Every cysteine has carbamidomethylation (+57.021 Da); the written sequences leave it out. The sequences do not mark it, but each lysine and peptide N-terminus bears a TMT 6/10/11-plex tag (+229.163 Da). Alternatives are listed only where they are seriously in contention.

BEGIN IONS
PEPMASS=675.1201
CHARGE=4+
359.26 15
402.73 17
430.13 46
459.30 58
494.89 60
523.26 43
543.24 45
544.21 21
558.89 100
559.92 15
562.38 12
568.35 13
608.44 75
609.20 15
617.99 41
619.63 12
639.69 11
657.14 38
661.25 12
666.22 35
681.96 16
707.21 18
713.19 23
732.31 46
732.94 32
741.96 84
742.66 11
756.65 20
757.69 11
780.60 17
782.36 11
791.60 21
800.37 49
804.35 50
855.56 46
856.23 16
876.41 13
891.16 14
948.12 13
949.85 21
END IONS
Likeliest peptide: GM[+15.9949]LTGVIAGAVFTS[+79.9663]PAVGSILAAIR
Posterior probability: 90%
Not ruled out: none found
Mods: oxidation on M2 and phosphorylation on S14 | Formula: C115[13C]4H203N29[15N]O36PS | Error: -1.0 ppm | Matched intensity: 43% | From protein: Triokinase/FMN cyclase (TKFC, Q3LXA3) | Location: 70-94 | Neutral mass: 2696.451 Da | Order not shown by the fragments: G1-V6, I7-A8, G9-A10, S14-V17, G18-I20, A23-R25
Peaks accounted for:
mz,ion
359.26,y(3)
430.13,y(4)
543.24,y(5)
544.21,y(5) M+1
617.99,y(12)²⁺
681.96,b(12)²⁺
732.31,b(13)²⁺
741.96,y(14)²⁺
782.36,y(8)-H2O or y(15)-H2O²⁺
791.60,y(15)²⁺
800.37,y(8)
804.35,b(6)
855.56,y(17)²⁺
891.16,y(18)²⁺ or b(16)-H2O²⁺
949.85,b(17)²⁺

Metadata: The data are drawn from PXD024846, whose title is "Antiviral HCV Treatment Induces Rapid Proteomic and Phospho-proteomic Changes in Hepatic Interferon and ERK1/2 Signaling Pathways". The sample originates from Homo sapiens. Sample details: material: liver biopsy; clinical group: chronic hepatitis C virus infection; treatment: before and after direct-acting antiviral therapy mixed in TMT plex. Instrument | Orbitrap Fusion. Fragment masses are of low resolution, good to about 0.5 m/z.